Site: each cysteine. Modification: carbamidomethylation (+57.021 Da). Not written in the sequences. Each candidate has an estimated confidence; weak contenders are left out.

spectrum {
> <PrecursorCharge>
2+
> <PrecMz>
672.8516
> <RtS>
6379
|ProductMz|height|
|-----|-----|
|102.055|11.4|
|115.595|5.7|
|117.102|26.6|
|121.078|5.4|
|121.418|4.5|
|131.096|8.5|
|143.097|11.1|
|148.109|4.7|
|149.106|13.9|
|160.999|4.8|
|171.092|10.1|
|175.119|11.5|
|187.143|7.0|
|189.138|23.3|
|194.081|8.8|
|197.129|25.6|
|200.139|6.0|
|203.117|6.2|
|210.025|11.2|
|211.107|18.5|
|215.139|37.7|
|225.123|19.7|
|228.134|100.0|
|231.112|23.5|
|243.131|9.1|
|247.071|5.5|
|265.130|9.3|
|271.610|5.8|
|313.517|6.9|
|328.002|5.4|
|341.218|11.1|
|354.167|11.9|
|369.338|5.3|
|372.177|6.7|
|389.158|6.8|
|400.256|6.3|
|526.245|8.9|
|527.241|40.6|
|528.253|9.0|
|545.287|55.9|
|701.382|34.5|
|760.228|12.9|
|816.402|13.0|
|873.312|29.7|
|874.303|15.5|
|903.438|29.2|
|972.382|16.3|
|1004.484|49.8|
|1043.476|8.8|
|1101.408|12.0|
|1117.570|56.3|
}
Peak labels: 175.119 [y1]; 545.287 [y4]; 701.382 [y6]; 816.402 [y7]; 903.438 [y8]; 1004.484 [y9]; 1117.570 [y10]; 228.134 [b2]; 341.218 [b3]; 528.253 [y4-17]; 211.107 [b2-17]; 200.139 [a2]; 187.143 [IT-28 internal]; 197.129 [VP internal]; 215.139 [IT internal]
Best hit: VQITSDGVPICR
Reliability: confident
Modifications: only the fixed ones | Elemental formula: C56H97N17O19S | Theoretical neutral mass: 1343.6867 Da | Precursor mass error: +1.4 ppm | Species: Physcomitrium patens | Observed mass: 1343.689 Da

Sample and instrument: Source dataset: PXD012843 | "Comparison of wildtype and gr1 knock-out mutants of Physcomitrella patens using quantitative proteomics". Source organism: Physcomitrium patens. Recorded for this sample: material: protonema; treatment: high light; time: 1 h; mixed genotypes: wild type background (plastid roGFP2 sensor line) and gr1 knockout. Protein cleavage by trypsin. Instrument used: Q Exactive. Fragmentation used: HCD.